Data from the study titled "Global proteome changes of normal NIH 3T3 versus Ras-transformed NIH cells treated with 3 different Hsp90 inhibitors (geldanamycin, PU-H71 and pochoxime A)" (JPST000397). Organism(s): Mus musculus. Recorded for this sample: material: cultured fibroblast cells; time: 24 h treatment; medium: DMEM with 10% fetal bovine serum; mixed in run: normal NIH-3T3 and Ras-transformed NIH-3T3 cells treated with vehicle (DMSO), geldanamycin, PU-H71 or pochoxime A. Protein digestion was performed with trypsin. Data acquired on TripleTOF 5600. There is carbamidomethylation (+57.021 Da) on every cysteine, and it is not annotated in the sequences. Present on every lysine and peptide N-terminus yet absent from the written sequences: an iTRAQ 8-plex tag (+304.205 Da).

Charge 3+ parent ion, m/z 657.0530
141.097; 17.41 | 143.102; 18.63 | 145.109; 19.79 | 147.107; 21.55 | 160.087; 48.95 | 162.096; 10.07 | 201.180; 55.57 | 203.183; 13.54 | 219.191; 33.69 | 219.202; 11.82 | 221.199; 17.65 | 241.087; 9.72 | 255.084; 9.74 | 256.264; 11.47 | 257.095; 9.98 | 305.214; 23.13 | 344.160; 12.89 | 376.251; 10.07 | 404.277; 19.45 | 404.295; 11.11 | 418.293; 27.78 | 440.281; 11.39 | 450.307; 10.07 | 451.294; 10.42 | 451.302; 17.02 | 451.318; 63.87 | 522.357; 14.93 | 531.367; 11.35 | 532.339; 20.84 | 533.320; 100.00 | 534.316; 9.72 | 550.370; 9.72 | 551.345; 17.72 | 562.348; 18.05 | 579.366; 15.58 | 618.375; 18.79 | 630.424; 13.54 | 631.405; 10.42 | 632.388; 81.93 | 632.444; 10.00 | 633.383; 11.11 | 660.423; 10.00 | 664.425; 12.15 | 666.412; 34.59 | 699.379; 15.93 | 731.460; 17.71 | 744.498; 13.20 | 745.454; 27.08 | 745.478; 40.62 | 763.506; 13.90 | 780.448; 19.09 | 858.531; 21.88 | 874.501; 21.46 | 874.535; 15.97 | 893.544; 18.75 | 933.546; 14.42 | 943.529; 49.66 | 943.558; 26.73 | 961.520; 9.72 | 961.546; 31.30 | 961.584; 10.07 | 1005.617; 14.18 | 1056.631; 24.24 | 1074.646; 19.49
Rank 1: AVGVLNFLEEAAK (high, 90%)
Mods: only the fixed ones | Molecular formula: C76[13C]14H149N21[15N]2O25 | Calculated monoisotopic mass: 1968.1505 Da | Precursor error: -6.8 ppm | Intensity explained: 14% | Source protein: tRNA pseudouridine synthase-like 1 (Pusl1, A2ADA5) | Taxon: Mus musculus | Order not shown by the fragments: V2-G3, L8-A11
Fragment assignments: 305.21 (cleaved tag), 376.25 (b1), 451.32 (y1), 522.36 (y2), 532.34 (b3), 631.41 (b4), 744.50 (b5), 858.53 (b6), 1005.62 (b7)